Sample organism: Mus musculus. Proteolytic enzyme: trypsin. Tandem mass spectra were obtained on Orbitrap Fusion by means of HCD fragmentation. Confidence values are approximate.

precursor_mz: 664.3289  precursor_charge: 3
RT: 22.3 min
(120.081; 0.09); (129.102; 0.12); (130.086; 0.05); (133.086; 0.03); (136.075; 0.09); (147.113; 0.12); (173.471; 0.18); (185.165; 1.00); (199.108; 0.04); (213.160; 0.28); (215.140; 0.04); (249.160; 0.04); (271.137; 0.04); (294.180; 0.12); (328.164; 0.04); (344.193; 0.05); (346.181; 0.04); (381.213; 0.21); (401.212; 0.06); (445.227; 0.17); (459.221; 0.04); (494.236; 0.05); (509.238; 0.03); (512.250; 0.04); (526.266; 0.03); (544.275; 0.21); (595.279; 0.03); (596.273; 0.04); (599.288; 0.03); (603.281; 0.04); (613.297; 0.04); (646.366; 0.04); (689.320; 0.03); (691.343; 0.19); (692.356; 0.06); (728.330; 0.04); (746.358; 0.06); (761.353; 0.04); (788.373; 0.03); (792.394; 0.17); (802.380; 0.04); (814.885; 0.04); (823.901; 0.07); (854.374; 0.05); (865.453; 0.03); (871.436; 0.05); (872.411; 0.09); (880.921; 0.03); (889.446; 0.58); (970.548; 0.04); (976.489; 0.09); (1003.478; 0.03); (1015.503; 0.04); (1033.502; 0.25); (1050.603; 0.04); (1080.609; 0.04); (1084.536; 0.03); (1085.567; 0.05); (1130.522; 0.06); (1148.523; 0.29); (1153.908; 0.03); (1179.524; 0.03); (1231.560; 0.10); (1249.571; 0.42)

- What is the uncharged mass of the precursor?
  1989.965 Da, obtained as 3 × (m/z − 1.00728).

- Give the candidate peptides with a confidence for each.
  VIEGTK[+114.0429]TDGSPTFYSFK
Conf.: firm
Also possible: nothing close

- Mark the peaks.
  185.165 -> a2 | 889.446 -> y7 | 1249.571 -> y11 | 1148.523 -> y10 | 213.160 -> b2 | 1033.502 -> y9 | 381.213 -> y3 | 544.275 -> y4 | 691.343 -> y5 | 445.227 -> y7++ | 792.394 -> y6 | 129.102 -> y1-H2O | 294.180 -> y2 | 147.113 -> y1 | 1231.560 -> y11-H2O | 136.075 -> Y immonium | 872.411 -> y7-NH3 | 976.489 -> y8 | 120.081 -> F immonium | 1130.522 -> y10-H2O | 746.358 -> y12++ | 401.212 -> internal-GTK[+114.0429] | 871.436 -> y7-H2O | 344.193 -> internal-TK[+114.0429] | 130.086 -> y1-NH3 | 199.108 -> internal-PT | 1015.503 -> b9 | 346.181 -> y5++ | 596.273 -> internal-PTFYS | 459.221 -> internal-K[+114.0429]TD | 1084.536 -> b10-H2O | 509.238 -> internal-PTFY | 880.921 -> y15-H2O++ | 526.266 -> y4-H2O | 788.373 -> y13-NH3++